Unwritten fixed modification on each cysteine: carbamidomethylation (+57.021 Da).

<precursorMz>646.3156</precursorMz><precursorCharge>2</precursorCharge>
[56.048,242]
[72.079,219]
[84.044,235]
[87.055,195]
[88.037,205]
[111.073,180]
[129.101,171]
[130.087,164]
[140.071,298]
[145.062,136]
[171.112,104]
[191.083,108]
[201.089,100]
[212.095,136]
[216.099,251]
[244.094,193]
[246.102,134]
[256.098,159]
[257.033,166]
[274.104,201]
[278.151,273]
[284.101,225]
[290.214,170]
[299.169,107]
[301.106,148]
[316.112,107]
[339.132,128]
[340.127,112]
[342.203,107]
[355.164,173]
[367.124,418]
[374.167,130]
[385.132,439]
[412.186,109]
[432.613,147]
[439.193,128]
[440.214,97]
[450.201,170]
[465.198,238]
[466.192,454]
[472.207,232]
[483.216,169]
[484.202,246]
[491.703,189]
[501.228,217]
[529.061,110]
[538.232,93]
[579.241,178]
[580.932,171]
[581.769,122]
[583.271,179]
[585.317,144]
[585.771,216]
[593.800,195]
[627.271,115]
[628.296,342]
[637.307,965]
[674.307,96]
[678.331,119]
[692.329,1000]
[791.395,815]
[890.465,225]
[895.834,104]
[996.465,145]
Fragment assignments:
y2 +MK: 278.151
y4 +GD: 450.201
y5 +E: 579.241
y6 +L: 692.329
y7 +V: 791.395
y8 +V: 890.465
b2 +QD: 244.094
b5 +GTV: 501.228
y1-H2O: 129.101
y1-NH3: 130.087
y6-H2O: 674.307
b4-NH3: 385.132
b5-H2O: 483.216
b5-NH3: 484.202
b6-NH3: 583.271
b10-H2O: 996.465
a2: 216.099
prec-H2O++: 637.307
int. DGT: 274.104
int. VLE: 342.203
Imm-V: 72.079
Imm-E-H2O: 84.044
Proposed sequence: QDGTVVLEGDMK (0.99)
Mods: none; Chemical formula: C53H90N14O21S; Mass error: +3.2 ppm; Matched intensity: 48%; Bonds covered: 7 of 11; Protein: Monoamine oxidase (maoC2, I3RB72); Residues: 135-146

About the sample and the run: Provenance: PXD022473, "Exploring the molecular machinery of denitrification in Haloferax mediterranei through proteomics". Species sampled: Haloferax mediterranei ATCC 33500. Sample details: strain: R-4 (ATCC 33500); material: membrane fraction (detergent micelles); genotype: wild type; treatment: anaerobic with 50 mM nitrate (denitrifying); time: 6 days anaerobic incubation; medium: 20% salt water with 0.5% yeast extract; extract: Triton X-100 solubilised membrane proteins; method: reversed-phase peptide LC, positive ESI QTOF, Auto MS/MS. Proteolytic enzyme: trypsin. Fragmentation | CID.